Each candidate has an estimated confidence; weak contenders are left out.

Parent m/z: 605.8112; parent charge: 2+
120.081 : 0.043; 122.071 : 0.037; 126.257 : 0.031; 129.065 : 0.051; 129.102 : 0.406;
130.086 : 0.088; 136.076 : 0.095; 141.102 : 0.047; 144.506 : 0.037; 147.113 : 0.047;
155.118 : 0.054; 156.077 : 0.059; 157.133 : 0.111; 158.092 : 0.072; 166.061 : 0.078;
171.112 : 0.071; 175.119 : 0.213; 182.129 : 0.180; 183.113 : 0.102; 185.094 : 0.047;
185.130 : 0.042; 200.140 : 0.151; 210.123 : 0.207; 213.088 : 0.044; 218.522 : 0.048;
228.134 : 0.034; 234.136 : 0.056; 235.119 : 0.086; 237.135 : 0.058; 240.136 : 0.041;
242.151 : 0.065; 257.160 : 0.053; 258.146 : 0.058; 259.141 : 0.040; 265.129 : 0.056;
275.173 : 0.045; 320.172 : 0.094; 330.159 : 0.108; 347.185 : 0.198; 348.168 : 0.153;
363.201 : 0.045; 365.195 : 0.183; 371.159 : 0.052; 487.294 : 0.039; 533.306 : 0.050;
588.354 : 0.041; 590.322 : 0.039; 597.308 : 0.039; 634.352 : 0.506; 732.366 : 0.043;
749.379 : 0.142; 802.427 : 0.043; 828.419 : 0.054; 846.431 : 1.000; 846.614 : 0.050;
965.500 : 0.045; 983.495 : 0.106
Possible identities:
1. QVHPDTGISTR: 99%
Modified residues: none; Chemical formula: C50H83N17O18; Monoisotopic mass: 1209.6102 Da; Explained intensity: 60%; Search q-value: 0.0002
Fragment matches: 846.431 [y8]; 634.352 [y6]; 175.119 [y1]; 210.123 [b2-H2O]; 347.185 [b3-H2O]; 365.195 [b3]; 348.168 [b3-NH3]; 200.140 [a2]; 749.379 [y7]; 983.495 [y9]; 235.119 [HP internal]; 158.092 [y1-NH3]; 171.112 [GI internal]; 237.135 [VH internal]; 258.146 [GIS internal]; 828.419 [y8-H2O]; 371.159 [PDTG internal]; 533.306 [y5]; 185.094 [PD-CO internal]; 363.201 [y3]; 213.088 [PD internal]; 240.136 [GIS-H2O internal]; 259.141 [y2-NH3]; 228.134 [b2]

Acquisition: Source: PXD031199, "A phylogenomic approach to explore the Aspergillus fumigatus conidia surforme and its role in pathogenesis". The sample: material: conidial surface peptides (trypsin shaving); medium: potato dextrose agar. The peptides come from proteins digested with trypsin. Recorded on Q Exactive HF.